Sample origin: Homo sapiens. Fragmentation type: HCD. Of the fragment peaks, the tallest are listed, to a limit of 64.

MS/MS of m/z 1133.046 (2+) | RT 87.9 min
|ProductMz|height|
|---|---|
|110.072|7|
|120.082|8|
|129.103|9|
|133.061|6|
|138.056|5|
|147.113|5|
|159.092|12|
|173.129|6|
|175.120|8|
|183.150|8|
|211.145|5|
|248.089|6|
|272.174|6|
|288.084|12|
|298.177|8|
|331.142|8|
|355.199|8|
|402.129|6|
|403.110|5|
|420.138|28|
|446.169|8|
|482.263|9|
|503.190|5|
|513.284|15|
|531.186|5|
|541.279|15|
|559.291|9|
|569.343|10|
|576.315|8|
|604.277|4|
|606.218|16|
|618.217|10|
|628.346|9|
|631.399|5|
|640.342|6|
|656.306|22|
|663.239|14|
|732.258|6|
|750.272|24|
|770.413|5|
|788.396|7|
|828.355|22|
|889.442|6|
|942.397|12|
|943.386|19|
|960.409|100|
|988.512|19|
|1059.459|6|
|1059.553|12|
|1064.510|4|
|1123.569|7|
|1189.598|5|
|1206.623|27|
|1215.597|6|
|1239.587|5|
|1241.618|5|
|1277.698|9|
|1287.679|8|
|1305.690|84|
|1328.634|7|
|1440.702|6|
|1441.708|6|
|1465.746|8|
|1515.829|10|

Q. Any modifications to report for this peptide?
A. Yes. Reportable: deamidation on N18.

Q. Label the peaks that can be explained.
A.
- 133.061: y1
- 248.089: y2
- 420.138: y4
- 606.218: y5
- 663.239: y6
- 750.272: y7
- 960.409: y9
- 576.315: b5
- 788.396: b7
- 889.442: b8
- 988.512: b9
- 1059.553: b10
- 1206.623: b11
- 1305.690: b12
- 1515.829: b14
- 288.084: y3-NH3
- 402.129: y4-H2O
- 403.110: y4-NH3
- 732.258: y7-H2O
- 942.397: y9-H2O
- 943.386: y9-NH3
- 559.291: b5-NH3
- 1189.598: b11-NH3
- 1287.679: b12-H2O
- 1277.698: a12
- 183.150: int. PI-CO
- 211.145: int. PI
- 298.177: int. PIS
- 331.142: int. SGW
- 355.199: int. PISG
- 446.169: int. SGWN(deam)
- 541.279: int. PISGW
- 656.306: int. PISGWN(deam)
- 120.082: F immonium
- 159.092: W immonium

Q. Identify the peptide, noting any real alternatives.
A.
#1 KIGYNPDTVAFVPISGWN(deam)GDN [98%]